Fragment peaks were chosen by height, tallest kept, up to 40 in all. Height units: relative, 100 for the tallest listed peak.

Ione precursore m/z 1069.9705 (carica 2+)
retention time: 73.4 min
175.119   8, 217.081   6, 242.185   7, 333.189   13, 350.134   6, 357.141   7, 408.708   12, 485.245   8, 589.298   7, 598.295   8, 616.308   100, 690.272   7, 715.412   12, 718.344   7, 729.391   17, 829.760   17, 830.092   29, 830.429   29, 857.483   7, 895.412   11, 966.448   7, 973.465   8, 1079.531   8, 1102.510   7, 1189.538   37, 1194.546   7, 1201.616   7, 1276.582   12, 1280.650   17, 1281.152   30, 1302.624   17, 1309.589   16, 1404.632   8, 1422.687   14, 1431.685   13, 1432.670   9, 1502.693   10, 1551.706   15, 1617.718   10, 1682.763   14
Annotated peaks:
y(2)	333.19
y(5)	616.31
y(6)	729.39
y(8)	973.47
y(9)	1102.51
y(10)	1189.54
y(11)	1302.62
y(12)	1431.69
y(13)	1502.69
y(14)	1617.72
b(2)	217.08
y(5)-H2O	598.30
b(4)-H2O	357.14
b(7)-H2O	690.27
SFD internal	350.13
Match: ESASFDAEISEEDIPGEWK [0.99]
Formula: C93H135N21O37 | Precursor mass error: -3.0 ppm | Matched intensity: 46% | Bonds covered: 11 of 18 | From protein: Titin (Ttn, A2ASS6) | Residues the ladder does not order: E1-S2, A3-F5, E12-D13, P15-E17, W18-K19
Likely also present: SELKMEIDDLASNMETVSK, 2+, precursor 1070.51. Ions: b(5) 589.30, b(6) 718.34, y(8) 895.41, y(12) 1309.59, y(15) 1682.76

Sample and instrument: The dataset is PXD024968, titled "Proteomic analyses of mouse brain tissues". Derived from Mus musculus. Enzyme used for proteolysis: trypsin. Acquisition details: instrument Q Exactive HF, fragmentation HCD.